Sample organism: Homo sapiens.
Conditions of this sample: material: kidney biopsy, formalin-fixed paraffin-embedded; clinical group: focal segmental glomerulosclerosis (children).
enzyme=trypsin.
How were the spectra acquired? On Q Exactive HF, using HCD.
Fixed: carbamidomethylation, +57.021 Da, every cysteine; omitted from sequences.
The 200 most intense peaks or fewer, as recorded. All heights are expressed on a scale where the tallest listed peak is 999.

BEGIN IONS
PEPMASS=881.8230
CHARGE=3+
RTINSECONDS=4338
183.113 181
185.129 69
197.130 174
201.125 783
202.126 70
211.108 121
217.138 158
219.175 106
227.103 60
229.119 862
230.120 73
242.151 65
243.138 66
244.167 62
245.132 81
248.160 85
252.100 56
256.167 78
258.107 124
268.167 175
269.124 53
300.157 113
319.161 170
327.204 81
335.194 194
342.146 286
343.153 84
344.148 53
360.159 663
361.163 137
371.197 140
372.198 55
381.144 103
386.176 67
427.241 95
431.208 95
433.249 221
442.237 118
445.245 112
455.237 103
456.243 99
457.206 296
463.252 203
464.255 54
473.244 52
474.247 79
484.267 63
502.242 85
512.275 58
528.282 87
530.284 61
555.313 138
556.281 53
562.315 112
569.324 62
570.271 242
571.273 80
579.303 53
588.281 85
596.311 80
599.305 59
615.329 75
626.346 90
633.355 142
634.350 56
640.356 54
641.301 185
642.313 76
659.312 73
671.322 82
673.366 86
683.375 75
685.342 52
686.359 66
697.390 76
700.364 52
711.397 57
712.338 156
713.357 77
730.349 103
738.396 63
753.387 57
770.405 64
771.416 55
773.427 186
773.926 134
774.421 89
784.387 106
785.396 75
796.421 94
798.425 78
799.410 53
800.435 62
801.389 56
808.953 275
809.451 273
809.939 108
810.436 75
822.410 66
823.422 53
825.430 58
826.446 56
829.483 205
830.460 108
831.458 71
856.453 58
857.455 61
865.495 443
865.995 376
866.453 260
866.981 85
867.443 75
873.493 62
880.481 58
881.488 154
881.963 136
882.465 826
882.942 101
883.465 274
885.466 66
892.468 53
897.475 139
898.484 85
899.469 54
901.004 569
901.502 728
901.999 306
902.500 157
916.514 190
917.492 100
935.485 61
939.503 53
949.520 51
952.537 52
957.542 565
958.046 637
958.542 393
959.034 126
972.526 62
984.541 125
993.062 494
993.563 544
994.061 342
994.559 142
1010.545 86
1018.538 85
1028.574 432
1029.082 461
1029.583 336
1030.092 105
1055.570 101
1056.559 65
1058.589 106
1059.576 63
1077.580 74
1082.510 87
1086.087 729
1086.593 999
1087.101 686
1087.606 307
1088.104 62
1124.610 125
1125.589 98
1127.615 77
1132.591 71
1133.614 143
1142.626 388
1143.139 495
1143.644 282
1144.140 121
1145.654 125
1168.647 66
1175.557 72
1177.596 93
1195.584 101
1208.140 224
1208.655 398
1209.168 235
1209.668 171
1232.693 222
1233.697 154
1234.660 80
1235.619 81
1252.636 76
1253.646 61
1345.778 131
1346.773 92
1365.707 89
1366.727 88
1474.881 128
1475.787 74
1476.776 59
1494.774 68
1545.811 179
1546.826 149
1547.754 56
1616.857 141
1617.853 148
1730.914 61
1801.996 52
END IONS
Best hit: EVMLDAALALAAEISSK[Methyl]SPVAVQSTK - fairly confident, 90%
PTMs: methylation on K17 | Theoretical neutral mass: 2642.4201 Da | Explained intensity: 60% | Taxon: Homo sapiens
Ion assignments:
y2: 248.160
y3: 335.194
y4: 463.252
y5: 562.315
y6: 633.355
y8: 829.483
y9: 916.514
y11: 1145.654
y12: 1232.693
y13: 1345.778
y15²⁺: 773.427
y16: 1616.857
y16²⁺: 808.953
y17²⁺: 865.495
y18²⁺: 901.004
y19²⁺: 957.542
y20²⁺: 993.062
y21²⁺: 1028.574
y22²⁺: 1086.087
y23²⁺: 1142.626
y24²⁺: 1208.140
b2: 229.119
b3: 360.159
b4: 473.244
b5: 588.281
b6: 659.312
b7: 730.349
y4-H2O: 445.245
y9-NH3: 899.469
y16-NH3²⁺: 800.435
y20-NH3²⁺: 984.541
y22-NH3²⁺: 1077.580
y23-H2O²⁺: 1133.614
b2-H2O: 211.108
b3-H2O: 342.146
b4-H2O: 455.237
b5-H2O: 570.271
b6-H2O: 641.301
b7-H2O: 712.338
b8-H2O: 825.430
a2: 201.125
AL internal: 185.129
PV internal: 197.130
ML-CO internal: 217.138
ML internal: 245.132
AAL internal: 256.167
DAA internal: 258.107
PVA internal: 268.167
LDA internal: 300.157
K[Methyl]SP internal: 327.204
a2 M+1: 202.126
b2 M+1: 230.120
b3-H2O M+1: 343.153
b3 M+1: 361.163
y4 M+1: 464.255
b5-H2O M+1: 571.273
y15²⁺ M+1: 773.926
y16²⁺ M+1: 809.451
y17²⁺ M+1: 865.995
y18²⁺ M+1: 901.502
y18²⁺ M+2: 901.999
y18²⁺ M+3: 902.500
y19²⁺ M+1: 958.046
y19²⁺ M+2: 958.542
y20²⁺ M+1: 993.563
y20²⁺ M+2: 994.061
y20²⁺ M+3: 994.559
y21²⁺ M+1: 1029.082
y21²⁺ M+2: 1029.583
y21²⁺ M+3: 1030.092
y22²⁺ M+1: 1086.593
y22²⁺ M+2: 1087.101
y22²⁺ M+3: 1087.606
y12 M+1: 1233.697
y13 M+1: 1346.773
y16 M+1: 1617.853